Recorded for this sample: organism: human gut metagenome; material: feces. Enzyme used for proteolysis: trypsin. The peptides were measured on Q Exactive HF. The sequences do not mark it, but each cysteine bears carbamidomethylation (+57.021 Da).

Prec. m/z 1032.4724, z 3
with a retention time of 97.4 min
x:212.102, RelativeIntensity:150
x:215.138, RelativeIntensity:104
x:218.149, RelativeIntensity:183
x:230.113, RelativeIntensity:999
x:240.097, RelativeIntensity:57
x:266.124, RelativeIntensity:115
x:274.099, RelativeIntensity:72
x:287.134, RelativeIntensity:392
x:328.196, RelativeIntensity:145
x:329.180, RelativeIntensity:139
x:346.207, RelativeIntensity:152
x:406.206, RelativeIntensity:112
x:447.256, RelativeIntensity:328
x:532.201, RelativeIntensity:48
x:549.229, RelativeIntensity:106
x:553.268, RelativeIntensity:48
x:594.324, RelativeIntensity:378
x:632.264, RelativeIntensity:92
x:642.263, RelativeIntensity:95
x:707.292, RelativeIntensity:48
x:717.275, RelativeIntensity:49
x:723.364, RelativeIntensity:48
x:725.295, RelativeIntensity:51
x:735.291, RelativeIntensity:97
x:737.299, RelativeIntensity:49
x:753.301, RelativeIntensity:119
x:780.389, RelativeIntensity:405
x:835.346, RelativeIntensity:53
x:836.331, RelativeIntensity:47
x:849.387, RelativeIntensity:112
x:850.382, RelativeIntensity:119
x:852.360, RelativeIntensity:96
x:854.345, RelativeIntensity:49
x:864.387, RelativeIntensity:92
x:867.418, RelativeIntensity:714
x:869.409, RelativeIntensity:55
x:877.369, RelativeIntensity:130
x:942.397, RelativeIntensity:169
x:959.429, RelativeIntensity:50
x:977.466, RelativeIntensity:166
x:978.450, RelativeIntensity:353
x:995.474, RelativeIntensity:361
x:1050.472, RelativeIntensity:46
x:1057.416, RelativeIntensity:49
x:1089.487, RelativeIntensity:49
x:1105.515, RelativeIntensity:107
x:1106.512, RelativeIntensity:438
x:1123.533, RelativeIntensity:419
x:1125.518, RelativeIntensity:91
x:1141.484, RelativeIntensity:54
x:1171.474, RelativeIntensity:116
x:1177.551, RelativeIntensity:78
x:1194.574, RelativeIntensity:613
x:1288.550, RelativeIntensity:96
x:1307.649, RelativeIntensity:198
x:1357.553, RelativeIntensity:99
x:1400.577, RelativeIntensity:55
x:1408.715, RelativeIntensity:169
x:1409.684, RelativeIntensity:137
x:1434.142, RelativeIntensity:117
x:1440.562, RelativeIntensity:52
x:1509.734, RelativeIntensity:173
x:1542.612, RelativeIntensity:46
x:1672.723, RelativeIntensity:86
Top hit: TQGFDDAVEAHDNWTTLAQQSGEFTQAK - 99%
Precursor mass error: +1.6 ppm | Backbone bonds with an ion: 18 of 27 | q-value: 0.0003 | Precursor neutral mass: 3094.395 Da | Order not fixed by the main ion series: T1-Q2, F4-D5, D6-A7, V8-N13, A27-K28
Peaks accounted for:
mz,ion
212.10,b2-H2O
215.14,TL internal
218.15,y2
230.11,b2
287.13,b3
328.20,y3-H2O
329.18,y3-NH3
346.21,y3
447.26,y4
532.20,b5-NH3
549.23,b5
553.27,y10-H2O 2+
594.32,y5
707.29,a7
717.28,b7-H2O
723.36,y6
735.29,b7
780.39,y7
835.35,b15-H2O 2+
850.38,y8-NH3
867.42,y8
977.47,y9-H2O
978.45,y9-NH3
995.47,y9
1105.52,y10-H2O
1106.51,y10-NH3
1123.53,y10
1177.55,y11-NH3
1194.57,y11
1307.65,y12
1400.58,b13
1408.72,y13
1509.73,y14